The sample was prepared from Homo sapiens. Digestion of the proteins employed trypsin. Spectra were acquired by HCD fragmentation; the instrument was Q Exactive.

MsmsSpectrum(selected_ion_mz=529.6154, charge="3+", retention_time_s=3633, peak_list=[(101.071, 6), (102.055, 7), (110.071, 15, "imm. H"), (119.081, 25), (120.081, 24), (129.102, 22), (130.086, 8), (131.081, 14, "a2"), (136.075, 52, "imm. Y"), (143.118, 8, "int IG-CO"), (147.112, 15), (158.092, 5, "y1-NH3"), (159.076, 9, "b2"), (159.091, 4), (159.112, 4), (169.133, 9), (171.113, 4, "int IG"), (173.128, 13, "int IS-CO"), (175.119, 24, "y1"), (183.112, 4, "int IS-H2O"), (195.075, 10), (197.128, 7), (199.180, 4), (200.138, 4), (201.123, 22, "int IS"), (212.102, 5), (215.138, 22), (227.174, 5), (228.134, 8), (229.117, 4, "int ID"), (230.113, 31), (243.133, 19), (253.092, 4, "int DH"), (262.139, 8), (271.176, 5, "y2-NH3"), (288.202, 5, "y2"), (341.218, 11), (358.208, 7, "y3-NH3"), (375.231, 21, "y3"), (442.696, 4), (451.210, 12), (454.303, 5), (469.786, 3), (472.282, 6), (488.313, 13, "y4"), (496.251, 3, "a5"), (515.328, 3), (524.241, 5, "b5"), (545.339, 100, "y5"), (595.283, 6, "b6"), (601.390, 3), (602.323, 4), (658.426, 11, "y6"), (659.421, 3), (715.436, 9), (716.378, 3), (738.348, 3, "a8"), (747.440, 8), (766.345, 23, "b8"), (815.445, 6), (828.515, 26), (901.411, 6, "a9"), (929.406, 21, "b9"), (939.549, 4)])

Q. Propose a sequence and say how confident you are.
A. SAIDHAGNYIGISLR
Match probability: 0.99

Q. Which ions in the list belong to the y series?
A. y1, y2, y3, y4, y5 and y6.

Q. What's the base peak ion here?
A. m/z 545.339 is assigned as y5, that is, the last 5 residues (GISLR), charge 1+.

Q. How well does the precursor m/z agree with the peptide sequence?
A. That is an error of +2.0 ppm, since the calculated m/z is 529.6144.

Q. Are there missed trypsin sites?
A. Missed cleavages: none.